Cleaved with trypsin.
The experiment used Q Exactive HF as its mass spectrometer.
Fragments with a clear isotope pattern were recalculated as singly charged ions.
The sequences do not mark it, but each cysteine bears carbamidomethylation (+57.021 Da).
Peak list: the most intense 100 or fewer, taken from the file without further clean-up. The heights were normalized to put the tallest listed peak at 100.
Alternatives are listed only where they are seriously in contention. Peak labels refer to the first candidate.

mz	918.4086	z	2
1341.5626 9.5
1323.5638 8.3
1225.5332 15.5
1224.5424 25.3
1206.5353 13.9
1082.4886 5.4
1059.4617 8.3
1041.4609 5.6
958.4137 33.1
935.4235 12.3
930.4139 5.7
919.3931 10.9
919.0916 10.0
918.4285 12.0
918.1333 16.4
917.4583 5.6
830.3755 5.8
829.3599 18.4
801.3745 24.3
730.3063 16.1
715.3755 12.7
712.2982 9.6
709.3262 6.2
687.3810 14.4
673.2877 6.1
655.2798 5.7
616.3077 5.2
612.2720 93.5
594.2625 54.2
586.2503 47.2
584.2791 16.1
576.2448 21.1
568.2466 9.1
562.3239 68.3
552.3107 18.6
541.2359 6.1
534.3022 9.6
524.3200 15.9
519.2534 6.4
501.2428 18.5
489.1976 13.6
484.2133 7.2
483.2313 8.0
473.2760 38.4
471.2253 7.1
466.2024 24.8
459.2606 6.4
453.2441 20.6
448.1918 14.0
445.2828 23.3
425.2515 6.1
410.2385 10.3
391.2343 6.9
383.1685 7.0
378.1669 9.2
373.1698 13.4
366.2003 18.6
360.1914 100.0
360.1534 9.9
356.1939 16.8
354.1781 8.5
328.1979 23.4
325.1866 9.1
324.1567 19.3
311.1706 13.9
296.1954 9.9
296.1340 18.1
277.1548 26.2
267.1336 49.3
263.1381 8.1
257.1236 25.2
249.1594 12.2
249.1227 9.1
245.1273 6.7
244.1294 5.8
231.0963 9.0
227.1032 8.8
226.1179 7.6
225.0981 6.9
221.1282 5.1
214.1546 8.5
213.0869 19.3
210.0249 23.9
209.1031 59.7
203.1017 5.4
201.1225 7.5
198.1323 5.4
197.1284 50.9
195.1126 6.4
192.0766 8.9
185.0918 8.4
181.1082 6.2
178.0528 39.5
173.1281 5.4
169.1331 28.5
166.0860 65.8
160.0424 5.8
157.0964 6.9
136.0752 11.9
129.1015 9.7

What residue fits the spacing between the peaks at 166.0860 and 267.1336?
The interval measures 101.0476 and matches threonine (T), residue mass 101.0477.

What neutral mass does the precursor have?
1834.803 Da, found by subtracting 1.00728 from the m/z and multiplying the difference by 2.

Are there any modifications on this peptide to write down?
No, none to report.

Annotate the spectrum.
y1 166.0860 | y2 267.1336 | y11 1224.5424 | b2 209.1031 | b3 296.1340 | b4 383.1685 | b5 484.2133 | b6 612.2720 | b7 709.3262 | b9 935.4235 | b10 1082.4886 | b13 1341.5626 | y2-H2O 249.1227 | y3-H2O 378.1669 | y11-H2O 1206.5353 | b5-H2O 466.2024 | b6-H2O 594.2625 | b13-H2O 1323.5638 | a2 181.1082 | a6 584.2791 | int SGV-H2O 226.1179 | int SGV 244.1294 | int PPE 324.1567 | int SGVE 373.1698 | int PPEF 471.2253 | int PEFD 489.1976 | int PPEFD 586.2503

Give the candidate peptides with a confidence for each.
{"AHSSTQPPEFDSGVETF": 0.99}

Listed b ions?
b2, b3, b4, b5, b6, b7, b9, b10 and b13.

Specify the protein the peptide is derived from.
Tight junction protein 1 (Tjp1, P39447), residues 1574 to 1590.

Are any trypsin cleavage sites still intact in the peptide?
Missed sites: 0.